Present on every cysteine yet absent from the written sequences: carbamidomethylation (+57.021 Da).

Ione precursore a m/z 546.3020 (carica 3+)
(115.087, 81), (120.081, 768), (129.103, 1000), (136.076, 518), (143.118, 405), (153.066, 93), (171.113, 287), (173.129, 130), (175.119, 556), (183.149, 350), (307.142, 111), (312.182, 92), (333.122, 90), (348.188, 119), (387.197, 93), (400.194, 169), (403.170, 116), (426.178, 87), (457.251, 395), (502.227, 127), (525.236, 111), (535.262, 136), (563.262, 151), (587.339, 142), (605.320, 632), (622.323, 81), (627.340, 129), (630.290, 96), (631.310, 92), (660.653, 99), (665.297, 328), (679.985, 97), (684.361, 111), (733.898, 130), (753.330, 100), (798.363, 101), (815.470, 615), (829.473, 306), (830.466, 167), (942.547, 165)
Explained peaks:
175.12 y1 +R
312.18 y2 +H
587.34 y4 +FK
829.47 y6 +LE
942.55 y7 +I
627.34 y10++ +SSH
684.36 y11++ +N
733.90 y12++ +V
171.11 b2 +VA
143.12 a2
120.08 F immonium
Proposed peptides: {"VAVNSSHILEFKHR": "99%"}
Chemical formula: C73H117N23O20; Theoretical neutral mass: 1635.8845 Da; Intensity explained: 33%; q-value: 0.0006; Protein's organism: Salmo salar; Neutral mass: 1635.884 Da

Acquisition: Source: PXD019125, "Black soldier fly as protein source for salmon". Taxonomy: Salmo salar. Conditions of this sample: material: skin mucus; time: 7 weeks of feeding. Cleaved with trypsin. Fragmentation: HCD; instrument: Q Exactive.